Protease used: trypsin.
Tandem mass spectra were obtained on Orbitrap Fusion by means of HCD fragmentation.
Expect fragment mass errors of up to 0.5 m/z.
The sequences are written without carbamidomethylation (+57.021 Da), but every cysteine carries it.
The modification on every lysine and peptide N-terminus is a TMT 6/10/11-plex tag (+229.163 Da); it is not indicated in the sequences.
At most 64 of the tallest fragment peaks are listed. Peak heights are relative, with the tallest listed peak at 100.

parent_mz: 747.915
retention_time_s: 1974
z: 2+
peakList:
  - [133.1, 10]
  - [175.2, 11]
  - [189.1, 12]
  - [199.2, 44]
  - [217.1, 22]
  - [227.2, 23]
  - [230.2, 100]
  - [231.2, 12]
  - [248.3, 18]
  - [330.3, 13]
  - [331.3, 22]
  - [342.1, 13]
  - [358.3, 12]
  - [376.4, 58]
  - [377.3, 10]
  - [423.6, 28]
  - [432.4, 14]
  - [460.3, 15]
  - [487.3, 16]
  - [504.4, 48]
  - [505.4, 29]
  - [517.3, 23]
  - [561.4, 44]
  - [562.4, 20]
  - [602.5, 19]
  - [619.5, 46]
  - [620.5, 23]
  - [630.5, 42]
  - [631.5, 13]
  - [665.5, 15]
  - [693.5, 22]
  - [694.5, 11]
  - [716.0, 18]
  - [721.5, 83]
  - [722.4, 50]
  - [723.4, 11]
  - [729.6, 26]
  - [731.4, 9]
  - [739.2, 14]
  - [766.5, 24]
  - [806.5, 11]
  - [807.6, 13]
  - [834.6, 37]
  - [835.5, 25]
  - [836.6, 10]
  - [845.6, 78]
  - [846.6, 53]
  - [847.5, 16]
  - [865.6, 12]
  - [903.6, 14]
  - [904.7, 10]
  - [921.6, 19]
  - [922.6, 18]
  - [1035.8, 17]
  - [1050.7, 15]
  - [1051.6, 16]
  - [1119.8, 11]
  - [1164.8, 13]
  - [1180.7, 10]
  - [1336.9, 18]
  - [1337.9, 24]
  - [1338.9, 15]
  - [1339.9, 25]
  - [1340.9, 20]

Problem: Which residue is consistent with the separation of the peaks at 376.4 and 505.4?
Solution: The residue matching the gap of 129.0 is glutamate (E), residue mass 129.0.

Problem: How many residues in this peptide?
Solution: The peptide has 9 residues.

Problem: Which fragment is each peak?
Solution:
- y1 +K, 376.4
- y2 +E, 505.4
- y3 +C, 665.5
- y4 +T, 766.5
- y5 +V, 865.6
- y7 +GL, 1035.8
- y8 +E, 1164.8
- b1 +T, 331.3
- b2 +E, 460.3
- b3 +G, 517.3
- b4 +L, 630.5
- b5 +V, 729.6
- y1-H2O, 358.3
- a2, 432.4
- a4, 602.5
- parent-H2O(2+), 739.2
- y1 iso1, 377.3
- b4 iso1, 631.5

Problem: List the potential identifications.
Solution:
- TEGLVTCEK | 99%